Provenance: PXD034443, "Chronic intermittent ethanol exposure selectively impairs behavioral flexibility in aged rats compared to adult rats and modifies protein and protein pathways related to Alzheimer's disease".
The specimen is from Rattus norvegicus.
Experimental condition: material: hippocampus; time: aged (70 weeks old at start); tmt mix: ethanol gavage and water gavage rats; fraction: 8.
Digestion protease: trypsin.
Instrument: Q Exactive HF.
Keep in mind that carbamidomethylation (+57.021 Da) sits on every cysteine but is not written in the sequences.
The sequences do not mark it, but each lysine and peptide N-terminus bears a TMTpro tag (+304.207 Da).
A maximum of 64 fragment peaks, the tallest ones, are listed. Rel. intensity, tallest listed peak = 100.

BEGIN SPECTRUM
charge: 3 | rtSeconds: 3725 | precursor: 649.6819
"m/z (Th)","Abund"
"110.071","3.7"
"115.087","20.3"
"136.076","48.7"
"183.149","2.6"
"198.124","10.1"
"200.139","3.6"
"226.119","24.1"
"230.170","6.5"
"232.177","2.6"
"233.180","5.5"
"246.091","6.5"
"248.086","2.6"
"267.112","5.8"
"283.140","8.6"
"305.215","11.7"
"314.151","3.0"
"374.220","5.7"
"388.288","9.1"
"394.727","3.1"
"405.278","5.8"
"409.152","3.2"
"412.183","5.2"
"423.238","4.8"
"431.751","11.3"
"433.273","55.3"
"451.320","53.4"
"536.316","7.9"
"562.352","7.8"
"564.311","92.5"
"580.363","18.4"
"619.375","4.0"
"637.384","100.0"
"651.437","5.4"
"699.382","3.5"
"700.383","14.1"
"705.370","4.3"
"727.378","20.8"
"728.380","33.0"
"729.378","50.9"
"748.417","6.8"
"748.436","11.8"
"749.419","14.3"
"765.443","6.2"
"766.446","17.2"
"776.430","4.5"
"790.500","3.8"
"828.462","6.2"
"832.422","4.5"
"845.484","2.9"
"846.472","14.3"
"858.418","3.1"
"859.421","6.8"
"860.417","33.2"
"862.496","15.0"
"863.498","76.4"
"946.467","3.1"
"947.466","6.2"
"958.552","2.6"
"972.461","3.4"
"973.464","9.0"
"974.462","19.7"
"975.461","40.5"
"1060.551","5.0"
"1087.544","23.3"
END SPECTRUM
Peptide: QMYMNLPQGEK
Chance of being right: 0.99
Calculated monoisotopic mass: 1946.0251 Da; Error: -0.6 ppm; Intensity explained: 53%; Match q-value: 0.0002; Observed mass: 1946.024 Da; Residues whose order the peaks leave open: none
Identified fragments:
| m/z | ion |
|---|---|
| 637.38 | y3 |
| 564.31 | b2 |
| 433.27 | b1 |
| 451.32 | y1 |
| 136.08 | imm. Y |
| 226.12 | PQ internal |
| 727.38 | b3 |
| 580.36 | y2 |
| 862.50 | y5 |
| 305.22 | cleaved tag |
| 431.75 | y5^2+ |
| 198.12 | PQ-CO internal |
| 283.14 | PQG internal |
| 536.32 | a2 |
| 562.35 | y2-H2O |
| 748.42 | y4-NH3 |
| 246.09 | MN internal |
| 765.44 | y4 |
| 405.28 | a1 |
| 374.22 | y4-H2O^2+ |
| 412.18 | PQGE internal |
| 423.24 | y5-NH3^2+ |
| 619.38 | y3-H2O |
| 699.38 | a3 |
| 972.46 | b5 |
| 409.15 | YMN internal |
| 858.42 | b4 |
| 958.55 | y6-NH3 |